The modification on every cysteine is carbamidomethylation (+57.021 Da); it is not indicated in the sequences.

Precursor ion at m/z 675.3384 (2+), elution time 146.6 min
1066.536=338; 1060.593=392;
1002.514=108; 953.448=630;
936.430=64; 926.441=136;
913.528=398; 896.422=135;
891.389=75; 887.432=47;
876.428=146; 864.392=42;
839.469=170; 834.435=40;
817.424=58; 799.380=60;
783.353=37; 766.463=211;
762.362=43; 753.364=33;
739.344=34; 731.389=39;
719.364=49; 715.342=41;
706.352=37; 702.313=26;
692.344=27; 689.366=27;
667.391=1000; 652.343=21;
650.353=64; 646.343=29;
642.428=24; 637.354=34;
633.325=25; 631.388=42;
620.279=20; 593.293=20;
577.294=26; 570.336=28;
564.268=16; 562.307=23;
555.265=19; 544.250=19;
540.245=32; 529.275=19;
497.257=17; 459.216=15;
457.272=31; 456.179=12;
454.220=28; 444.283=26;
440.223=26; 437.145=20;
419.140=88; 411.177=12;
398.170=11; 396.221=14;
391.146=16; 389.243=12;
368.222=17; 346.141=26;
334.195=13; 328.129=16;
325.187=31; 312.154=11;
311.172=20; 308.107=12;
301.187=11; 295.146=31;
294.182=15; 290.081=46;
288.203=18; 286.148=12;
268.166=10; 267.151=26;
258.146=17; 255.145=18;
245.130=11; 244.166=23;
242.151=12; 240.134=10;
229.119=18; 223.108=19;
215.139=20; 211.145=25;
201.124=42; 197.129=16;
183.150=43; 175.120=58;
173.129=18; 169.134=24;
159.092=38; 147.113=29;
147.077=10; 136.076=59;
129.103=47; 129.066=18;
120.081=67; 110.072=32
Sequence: ECFFVPINAPR
How sure: confident
Competing matches: nothing close
Stretches of unproven order: E1-C2, I7-P10
Matched peaks: 120.081 is immonium F | 175.120 is y1 | 255.145 is y2-17 | 290.081 is b2 | 325.187 is PIN internal | 334.195 is y6^2+ | 419.140 is b3-18 | 437.145 is b3 | 440.223 is y4-17 | 457.272 is y8^2+ | 570.336 is y5 | 650.353 is y6-17 | 667.391 is y6 | 766.463 is y7 | 913.528 is y8 | 1060.593 is y9

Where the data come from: The study's record names Homo sapiens and Toxoplasma gondii RH. Recorded for this sample: strain: RH AP2XII-1 mAID / AP2XI-2 mAID; material: infected human foreskin fibroblast cells; genotype: AP2XII-1 and AP2XI-2 conditional double knockdown (auxin-inducible degron); treatment: indole-3-acetic acid (AP2 depletion); time: 48 h; medium: DMEM with 10% fetal bovine serum. For digestion, trypsin was used. Instrument: Q Exactive HF.